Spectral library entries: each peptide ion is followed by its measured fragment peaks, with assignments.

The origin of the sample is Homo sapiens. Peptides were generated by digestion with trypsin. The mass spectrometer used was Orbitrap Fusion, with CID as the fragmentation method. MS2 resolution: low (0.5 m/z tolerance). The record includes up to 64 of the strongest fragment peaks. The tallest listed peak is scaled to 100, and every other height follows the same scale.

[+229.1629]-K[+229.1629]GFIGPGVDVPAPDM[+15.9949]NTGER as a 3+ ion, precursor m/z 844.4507
453.0 4
468.2 5
481.5 4
550.9 3
551.5 4
552.5 9 y10^2
558.4 7
587.0 4
587.9 3
594.0 6
608.0 12 b8^2
659.2 4
664.6 2
665.6 100 b9^2
701.0 10
715.2 67 b10^2
723.3 6 y6
756.4 3
763.5 4
773.3 6
776.4 3
784.6 3
785.7 2
790.7 5
791.4 3 b3
793.1 3
799.0 17 b12^2
801.7 3
803.4 2
809.3 31
810.6 2
812.1 12
813.4 5
814.5 3
815.8 3
817.2 13
818.2 3
821.1 3
822.2 6
823.2 84
826.4 8
827.3 3
829.1 4
830.3 4
831.6 2
871.2 3
904.9 12 b14^2
922.7 6
935.1 7
961.6 6 b5
1006.1 4
1039.5 20
1103.2 29 y10
1104.3 12 y10 M+1
1178.7 3
1187.1 5
1188.2 5
1189.1 4
1202.2 7
1203.2 4
1317.4 3
1329.7 3 b9
1428.9 8 b10
1430.0 5 b10 M+1
Reliability: 99%

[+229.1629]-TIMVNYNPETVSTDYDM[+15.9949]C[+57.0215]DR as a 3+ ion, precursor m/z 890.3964
310.1 19
450.2 5 y3
476.5 5
575.4 6 b3
582.1 6
597.2 5 y4
633.5 5
637.9 9
646.5 7
674.5 17 b4
679.5 18
688.0 49 b10-H2O^2
697.0 13 b10^2
712.1 17 y5
713.3 4
728.6 8
737.2 91 b11-H2O^2
737.8 86
746.5 8 b11^2
771.5 4
781.1 10
784.7 8
788.4 16 b5
789.8 22 b12^2
791.3 17
793.9 21
803.0 55 y13^2
831.5 7 b13-H2O^2
835.3 6
849.3 6
854.9 6
858.4 97
859.9 6 y14^2
862.2 5
863.4 17
867.2 7
868.3 9
869.0 7
869.7 7
872.3 26
873.4 32
875.4 32 y6
878.5 24
951.3 23 b6
952.3 6 b6 M+1
990.3 42 y7
1064.2 4
1065.2 100 b7
1066.4 38 b7 M+1
1091.1 24 y8
1092.2 10 y8 M+1
1115.3 5
1142.1 25
1143.3 15
1160.1 6
1178.1 73 y9
1179.3 30 y9 M+1
1277.2 6 y10
1291.4 5 b9
1374.6 5 b10-H2O
1378.4 6 y11
1491.7 10 b11
1492.7 6 b11 M+1
1604.7 6 y13
Reliability: 99%